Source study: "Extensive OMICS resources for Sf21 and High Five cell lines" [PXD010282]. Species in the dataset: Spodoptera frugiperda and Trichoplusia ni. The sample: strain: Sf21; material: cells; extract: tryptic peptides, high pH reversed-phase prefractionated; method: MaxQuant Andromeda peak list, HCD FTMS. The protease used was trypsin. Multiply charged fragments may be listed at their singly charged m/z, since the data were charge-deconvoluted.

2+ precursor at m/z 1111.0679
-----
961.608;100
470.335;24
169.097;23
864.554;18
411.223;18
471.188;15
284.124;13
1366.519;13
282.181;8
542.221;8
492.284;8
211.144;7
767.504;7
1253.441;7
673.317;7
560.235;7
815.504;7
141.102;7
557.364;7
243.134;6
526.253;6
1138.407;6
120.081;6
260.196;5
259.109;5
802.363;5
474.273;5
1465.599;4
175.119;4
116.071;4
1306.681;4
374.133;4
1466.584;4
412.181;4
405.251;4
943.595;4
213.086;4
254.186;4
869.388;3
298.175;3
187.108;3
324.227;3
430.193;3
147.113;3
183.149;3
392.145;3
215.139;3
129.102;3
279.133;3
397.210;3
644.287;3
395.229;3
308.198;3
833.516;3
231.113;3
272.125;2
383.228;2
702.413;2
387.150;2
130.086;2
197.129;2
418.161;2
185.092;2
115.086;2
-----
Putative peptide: EFDPAIEIDDDPPPLSPLIK
Probability: 0.99
Chemical formula: C102H157N21O34; Calculated monoisotopic mass: 2220.1202 Da; Mass error: +0.5 ppm; Cleavages seen: 12 of 19; Order not shown by the fragments: E1-D3, P4-A5, P14-L15, P17-L18
Identified fragments:
961.608,y9
470.335,y4
169.097,internal-PA
864.554,y8
411.223,internal-PAIE
471.188,b4-H2O
284.124,internal-DPA
282.181,internal-PAI
542.221,b5-H2O
492.284,internal-PPPLS
211.144,internal-PL
767.504,y7
673.317,b6
560.235,b5
141.102,internal-PA-CO
557.364,y5
243.134,internal-IE
120.081,immonium F
260.196,y2
259.109,b2-H2O
802.363,b7
1306.681,y12
374.133,b3-H2O
405.251,internal-PPPL
943.595,y9-H2O
213.086,internal-DP
298.175,internal-PLS
324.227,internal-PLI
147.113,y1
183.149,internal-PL-CO
392.145,b3
215.139,internal-IE-CO
129.102,y1-H2O
397.210,internal-DPAI
395.229,internal-PPLS
308.198,internal-PPL
130.086,y1-NH3
185.092,internal-SP